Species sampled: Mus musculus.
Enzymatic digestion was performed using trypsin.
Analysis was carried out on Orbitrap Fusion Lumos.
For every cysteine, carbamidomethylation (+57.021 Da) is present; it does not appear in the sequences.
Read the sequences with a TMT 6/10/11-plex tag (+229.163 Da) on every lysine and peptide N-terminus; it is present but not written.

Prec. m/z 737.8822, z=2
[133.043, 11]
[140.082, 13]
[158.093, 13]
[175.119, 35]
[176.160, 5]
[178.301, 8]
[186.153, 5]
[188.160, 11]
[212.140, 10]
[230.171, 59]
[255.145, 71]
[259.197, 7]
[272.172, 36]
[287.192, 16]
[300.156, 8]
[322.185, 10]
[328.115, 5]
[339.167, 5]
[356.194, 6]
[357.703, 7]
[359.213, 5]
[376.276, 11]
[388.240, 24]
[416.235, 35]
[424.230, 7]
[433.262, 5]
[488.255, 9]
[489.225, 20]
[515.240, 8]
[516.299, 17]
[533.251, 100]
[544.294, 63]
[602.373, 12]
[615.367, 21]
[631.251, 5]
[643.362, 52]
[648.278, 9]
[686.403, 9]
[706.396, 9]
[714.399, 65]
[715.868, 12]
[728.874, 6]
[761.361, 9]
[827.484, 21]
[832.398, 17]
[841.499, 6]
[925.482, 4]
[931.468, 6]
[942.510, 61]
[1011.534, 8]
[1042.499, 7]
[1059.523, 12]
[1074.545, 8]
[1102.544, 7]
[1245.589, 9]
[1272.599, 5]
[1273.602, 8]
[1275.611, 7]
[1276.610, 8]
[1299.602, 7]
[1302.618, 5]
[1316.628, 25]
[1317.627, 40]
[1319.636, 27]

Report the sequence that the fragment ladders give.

The precursor's neutral mass is 1473.750 Da, given m/z 737.8822 and charge 2+.

Take water plus a proton (19.018) as the start and read the y series from the C-terminus:
y1 175.119: +156.101 = R
y2 272.172: +97.053 = P
y4 533.251: +261.079 = a mass that would fit C(+57.02) + T, or M(+15.99) + N
y5 648.278: +115.027 = D
y6 761.361: +113.083 = L/I
y7 832.398: +71.037 = A
y8 931.468: +99.070 = V
y9 1059.523: +128.055 = Q
Spacing between the final y ion and MH+: 415.23 = a mass that would fit W, or A + D, or E + G, after taking off the terminal +229.16

b ions read from the N-terminal end; the starting point is a proton (1.007):
b1 287.192: +286.185 = G with the terminal +229.16
b2 416.235: +129.043 = E
b3 544.294: +128.059 = Q
b4 643.362: +99.068 = V
b5 714.399: +71.037 = A
b6 827.484: +113.085 = L/I
b7 942.510: +115.026 = D
b8 1102.544: +160.034 = C(+57.02)
Interval from the last b ion to the full peptide (MH+ less H2O): 354.20 = a gap that this step does not resolve

Joining the ladders at b 1102.544 and y 272.172: 101.05 = T

Calculated mass 1473.745 Da; matched peptide GEQVALDCTPR. Caveat: nothing in these steps tells L from I.

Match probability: 99%
Explained peaks: 133.04: imm C(cam), 158.09: y_1-NH3, 175.12: y_1, 230.17: tag ion, 255.15: y_2-NH3, 259.20: a_1, 272.17: y_2, 287.19: b_1, 300.16: int. ALD, 356.19: y_3-NH3, 388.24: a_2, 416.24: b_2, 515.24: y_4-H2O, 516.30: a_3, 533.25: y_4, 544.29: b_3, 615.37: a_4, 631.25: y_5-NH3, 643.36: b_4, 648.28: y_5, 686.40: a_5, 714.40: b_5, 728.87: precursor-H2O^2+, 761.36: y_6, 827.48: b_6, 832.40: y_7, 925.48: b_7-NH3, 931.47: y_8, 942.51: b_7, 1042.50: y_9-NH3, 1059.52: y_9, 1074.55: a_8, 1102.54: b_8